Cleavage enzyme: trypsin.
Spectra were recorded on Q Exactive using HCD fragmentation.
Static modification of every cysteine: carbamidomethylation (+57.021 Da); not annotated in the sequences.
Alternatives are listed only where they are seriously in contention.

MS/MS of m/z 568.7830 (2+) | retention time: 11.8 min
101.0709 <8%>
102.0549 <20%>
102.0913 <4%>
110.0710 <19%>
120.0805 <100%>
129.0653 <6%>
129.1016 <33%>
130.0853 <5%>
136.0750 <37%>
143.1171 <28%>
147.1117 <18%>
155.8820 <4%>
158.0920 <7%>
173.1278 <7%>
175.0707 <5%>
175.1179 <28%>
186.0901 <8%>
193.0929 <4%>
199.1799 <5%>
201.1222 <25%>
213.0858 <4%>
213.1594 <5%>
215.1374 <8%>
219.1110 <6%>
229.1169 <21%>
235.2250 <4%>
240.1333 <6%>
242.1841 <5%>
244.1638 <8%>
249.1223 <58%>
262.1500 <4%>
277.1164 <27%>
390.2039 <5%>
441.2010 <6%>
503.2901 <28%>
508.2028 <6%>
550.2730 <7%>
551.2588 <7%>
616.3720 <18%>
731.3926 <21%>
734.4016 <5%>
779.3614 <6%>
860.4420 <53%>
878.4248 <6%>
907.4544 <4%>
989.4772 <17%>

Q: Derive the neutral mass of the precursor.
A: 1135.551 Da, i.e. (m/z − 1.00728) × 2.

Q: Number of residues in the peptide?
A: It has 9 residues.

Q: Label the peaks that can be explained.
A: 101.0709 [Imm-Q], 102.0549 [Imm-E], 120.0805 [Imm-F], 158.0920 [y1-NH3], 175.1179 [y1], 201.1222 [internal DI-CO], 229.1169 [internal DI], 249.1223 [a2], 262.1500 [y2], 277.1164 [b2], 390.2039 [y3], 503.2901 [y4], 616.3720 [y5], 731.3926 [y6], 860.4420 [y7], 989.4772 [y8]

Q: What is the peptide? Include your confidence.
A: FEEDILQSR
Probability correct: 99%

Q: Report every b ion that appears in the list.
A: b2.